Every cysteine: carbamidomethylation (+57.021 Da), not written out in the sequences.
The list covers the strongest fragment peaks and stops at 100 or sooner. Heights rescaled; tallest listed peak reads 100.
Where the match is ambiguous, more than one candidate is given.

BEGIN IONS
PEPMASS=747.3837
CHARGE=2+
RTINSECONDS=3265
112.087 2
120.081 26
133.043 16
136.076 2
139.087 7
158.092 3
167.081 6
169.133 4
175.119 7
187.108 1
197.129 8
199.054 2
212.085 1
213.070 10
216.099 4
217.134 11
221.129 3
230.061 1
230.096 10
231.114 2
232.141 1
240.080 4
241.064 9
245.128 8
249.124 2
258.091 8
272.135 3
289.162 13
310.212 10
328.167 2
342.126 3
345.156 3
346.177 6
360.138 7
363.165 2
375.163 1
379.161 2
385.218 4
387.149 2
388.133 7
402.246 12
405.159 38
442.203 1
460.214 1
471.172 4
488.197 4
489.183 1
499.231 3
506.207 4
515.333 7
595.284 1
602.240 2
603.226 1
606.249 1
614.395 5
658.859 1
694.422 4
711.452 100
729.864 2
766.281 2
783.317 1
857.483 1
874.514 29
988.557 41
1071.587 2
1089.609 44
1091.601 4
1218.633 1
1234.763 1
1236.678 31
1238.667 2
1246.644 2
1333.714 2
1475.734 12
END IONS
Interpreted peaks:
- y(7), 711.452
- y(10), 1089.609
- y(9), 988.557
- b(3), 405.159
- y(11), 1236.678
- y(8), 874.514
- Imm-F, 120.081
- a(1), 133.043
- y(3), 289.162
- y(4), 402.246
- internal PF-CO, 217.134
- a(2), 230.096
- internal PVI, 310.212
- b(2), 258.091
- internal PF, 245.128
- internal PV, 197.129
- y(1), 175.119
- y(5), 515.333
- internal PFT, 346.177
- y(6), 614.395
- internal PV-CO, 169.133
- b(2)-H2O, 240.080
- b(4)-H2O, 488.197
- y(4)-NH3, 385.218
- internal TN, 216.099
- y(7)-NH3, 694.422
- b(4), 506.207
- y(3)-NH3, 272.135
- internal FT-CO, 221.129
- y(1)-NH3, 158.092
- internal FTN-H2O, 345.156
- internal FT, 249.124
- y(10)-H2O, 1071.587
- internal FT-H2O, 231.114
- internal FTN, 363.165
- Imm-R-NH3, 112.087
- Imm-Y, 136.076
- y(12), 1333.714
- b(3)-H2O, 387.149
- b(5)-H2O, 602.240
- b(6)-NH3, 766.281
- internal PFT-H2O, 328.167
- internal TNY, 379.161
- y(2), 232.141
- y(8)-NH3, 857.483
- internal NYP, 375.163
- y(12)-NH3(2+), 658.859
- b(6), 783.317
- b(5)-NH3, 603.226
Candidate: CPFTNYPVILGGR
Confidence: confident
Modifications: only the fixed ones | Molecular formula: C68H104N18O18S | Calculated mass: 1492.7497 Da | Explained intensity: 85% | Bond coverage: 12 of 12 | Order not shown by the fragments: none

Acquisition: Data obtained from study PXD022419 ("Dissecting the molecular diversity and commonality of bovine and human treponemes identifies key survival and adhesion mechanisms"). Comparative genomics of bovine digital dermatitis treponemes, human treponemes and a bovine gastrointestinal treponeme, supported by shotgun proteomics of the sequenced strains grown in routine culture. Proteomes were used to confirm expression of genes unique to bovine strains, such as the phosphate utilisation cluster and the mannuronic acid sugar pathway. Conditions of this sample: organism: Treponema pedis; material: cell pellet. The enzyme used for digestion was trypsin. Measurements were performed with Q Exactive as the instrument.